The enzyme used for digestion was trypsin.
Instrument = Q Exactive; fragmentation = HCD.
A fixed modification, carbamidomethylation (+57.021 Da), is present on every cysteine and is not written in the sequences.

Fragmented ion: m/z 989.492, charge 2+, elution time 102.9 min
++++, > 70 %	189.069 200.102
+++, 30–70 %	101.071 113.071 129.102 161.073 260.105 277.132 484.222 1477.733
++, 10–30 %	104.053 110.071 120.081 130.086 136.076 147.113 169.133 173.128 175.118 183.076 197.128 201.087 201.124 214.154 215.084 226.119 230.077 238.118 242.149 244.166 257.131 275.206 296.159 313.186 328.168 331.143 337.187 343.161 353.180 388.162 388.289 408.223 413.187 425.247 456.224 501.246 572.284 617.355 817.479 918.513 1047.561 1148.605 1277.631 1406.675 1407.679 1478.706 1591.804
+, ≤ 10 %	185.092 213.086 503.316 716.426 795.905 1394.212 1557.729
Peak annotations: immonium Q = 101.071, immonium M = 104.053, y1-H2O = 129.102, y1-NH3 = 130.086, y1 = 147.113, a2 = 161.073, internal TV-CO = 173.128, internal AE-H2O = 183.076, b2 = 189.069, internal AQ = 200.102, internal AE = 201.087, internal TV = 201.124, internal QL-CO = 214.154, internal ND = 230.077, internal QL = 242.149, b3 = 260.105, y2 = 275.206, internal AQL = 313.186, internal MAQ = 331.143, internal NDI = 343.161, b4 = 388.162, y3 = 388.289, b5-NH3 = 484.222, b5 = 501.246, y4 = 503.316, b6 = 572.284, y5 = 617.355, y6 = 716.426, y14++ = 795.905, y7 = 817.479, y8 = 918.513, y9 = 1047.561, y10 = 1148.605, y12 = 1406.675, y12 M+1 = 1407.679, y13 = 1477.733
Interpretation: GMAQLAEETETTVNDIKK
Estimated confidence: 99%
Chemical formula: C82H140N22O32S
Theoretical neutral mass: 1976.9725 Da
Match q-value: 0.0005
Precursor neutral mass: 1976.969 Da